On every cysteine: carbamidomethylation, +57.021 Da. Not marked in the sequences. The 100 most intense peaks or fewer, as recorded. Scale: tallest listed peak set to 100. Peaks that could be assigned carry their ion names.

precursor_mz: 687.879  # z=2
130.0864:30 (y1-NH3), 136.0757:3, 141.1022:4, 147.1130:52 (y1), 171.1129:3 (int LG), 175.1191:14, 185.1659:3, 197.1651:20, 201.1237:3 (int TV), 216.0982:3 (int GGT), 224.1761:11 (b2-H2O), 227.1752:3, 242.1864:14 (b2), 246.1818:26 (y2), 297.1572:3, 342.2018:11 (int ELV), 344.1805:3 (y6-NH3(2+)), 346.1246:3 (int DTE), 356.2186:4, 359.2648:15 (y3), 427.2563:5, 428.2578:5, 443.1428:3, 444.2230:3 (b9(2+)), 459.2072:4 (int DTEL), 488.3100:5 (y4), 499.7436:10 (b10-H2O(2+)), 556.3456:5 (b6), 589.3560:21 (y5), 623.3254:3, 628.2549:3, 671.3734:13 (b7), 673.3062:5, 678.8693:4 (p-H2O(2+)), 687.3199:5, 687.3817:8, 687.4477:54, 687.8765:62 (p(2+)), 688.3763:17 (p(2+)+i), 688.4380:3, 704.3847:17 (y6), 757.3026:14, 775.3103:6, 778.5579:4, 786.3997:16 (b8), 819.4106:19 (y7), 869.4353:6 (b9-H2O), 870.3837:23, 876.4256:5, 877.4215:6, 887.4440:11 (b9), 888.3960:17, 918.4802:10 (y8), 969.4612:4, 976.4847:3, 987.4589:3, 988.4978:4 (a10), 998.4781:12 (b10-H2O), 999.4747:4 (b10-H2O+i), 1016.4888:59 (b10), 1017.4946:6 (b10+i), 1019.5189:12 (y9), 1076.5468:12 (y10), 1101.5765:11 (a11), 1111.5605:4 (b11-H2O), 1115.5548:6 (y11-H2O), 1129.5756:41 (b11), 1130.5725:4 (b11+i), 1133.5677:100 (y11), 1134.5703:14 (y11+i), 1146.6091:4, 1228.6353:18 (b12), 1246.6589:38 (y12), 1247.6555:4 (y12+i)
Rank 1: KLGGTVDDTELVK
Chance of being right: 99%
Runners-up: none in contention
Modifications: none
Elemental formula: C59H103N15O22
Theoretical neutral mass: 1373.7402 Da
Explained intensity: 76%
Cleavages seen: 12 of 12
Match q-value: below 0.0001
Protein match: T-complex protein 1 subunit delta (KK1_015964, A0A151T361)
Observed mass: 1373.743 Da
Order not shown by the fragments: none

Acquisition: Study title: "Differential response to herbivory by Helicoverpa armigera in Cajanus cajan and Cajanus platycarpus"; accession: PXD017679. Species sampled: Cajanus cajan. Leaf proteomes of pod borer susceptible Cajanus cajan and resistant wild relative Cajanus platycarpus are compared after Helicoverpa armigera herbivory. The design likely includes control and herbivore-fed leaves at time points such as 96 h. Sample details: material: leaf. Enzymatic digestion was performed using trypsin. Mass spectrometer used: Q Exactive HF.